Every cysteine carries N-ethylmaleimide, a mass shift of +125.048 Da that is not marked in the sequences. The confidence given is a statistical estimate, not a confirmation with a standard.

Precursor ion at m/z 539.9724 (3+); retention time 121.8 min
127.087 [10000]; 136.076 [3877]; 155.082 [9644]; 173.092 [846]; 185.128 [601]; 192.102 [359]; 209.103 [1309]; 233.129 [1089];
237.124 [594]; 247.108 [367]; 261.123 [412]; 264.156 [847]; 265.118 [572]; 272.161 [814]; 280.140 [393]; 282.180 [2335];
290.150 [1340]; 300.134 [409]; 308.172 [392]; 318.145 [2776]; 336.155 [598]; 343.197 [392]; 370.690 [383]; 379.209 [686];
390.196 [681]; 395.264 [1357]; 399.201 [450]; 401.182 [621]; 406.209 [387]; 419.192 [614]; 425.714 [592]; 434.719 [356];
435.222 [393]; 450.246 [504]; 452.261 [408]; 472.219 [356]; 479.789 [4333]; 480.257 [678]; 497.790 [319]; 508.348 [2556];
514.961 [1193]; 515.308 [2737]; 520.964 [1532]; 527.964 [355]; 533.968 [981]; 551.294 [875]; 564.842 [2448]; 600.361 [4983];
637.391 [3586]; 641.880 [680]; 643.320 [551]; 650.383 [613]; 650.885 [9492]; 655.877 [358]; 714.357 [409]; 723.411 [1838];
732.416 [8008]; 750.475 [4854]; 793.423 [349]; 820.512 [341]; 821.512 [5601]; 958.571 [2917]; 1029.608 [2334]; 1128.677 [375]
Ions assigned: 127.087: a2 | 136.076: imm(Y) | 155.082: b2 | 173.092: int TA | 185.128: y1 | 209.103: int AH | 233.129: int PY-CO | 237.124: int YT-CO | 247.108: int YT-H2O | 261.123: int PY | 265.118: int YT | 272.161: int TAV | 280.140: int AHA | 282.180: y2 | 290.150: a3 | 300.134: b3-H2O | 308.172: int VAH | 318.145: b3 | 336.155: int YTA | 343.197: int TAVA | 379.209: int AVAH | 390.196: b8-H2O(2+) | 395.264: y3 | 399.201: b8(2+) | 401.182: b4-H2O | 419.192: b4 | 425.714: b9-H2O(2+) | 434.719: b9(2+) | 435.222: int YTAV | 472.219: b5-H2O | 479.789: y8(2+) | 508.348: y4 | 515.308: y9(2+) | 520.964: y14(3+) | 533.968: precursor-H2O(3+) | 564.842: y10(2+) | 600.361: y11(2+) | 637.391: y5 | 641.880: y12-H2O(2+) | 650.885: y12(2+) | 723.411: y13-H2O(2+) | 732.416: y13(2+) | 750.475: y6 | 821.512: y7 | 958.571: y8 | 1029.608: y9 | 1128.677: y10
Best match: GPYTAVAHALEIIPR(+10) 99%
PTMs: a heavy SILAC label on R15; Elemental formula: C68[13C]6H118N16[15N]4O20; Calculated monoisotopic mass: 1616.8914 Da; Precursor mass error: +2.5 ppm; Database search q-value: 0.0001; Protein: T-complex protein 1 subunit gamma (CCT3, P48605); Residues: 431-445; Measured neutral mass: 1616.895 Da

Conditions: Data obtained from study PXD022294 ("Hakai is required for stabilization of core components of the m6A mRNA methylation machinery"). Material from Drosophila melanogaster was analysed. Recorded for this sample: strain: S2R+; material: cells; silac mix: Hakai knockdown (heavy) vs lacZ control knockdown (light), forward. enzyme=trypsin. The instrument was Q Exactive Plus, and the fragmentation method was HCD.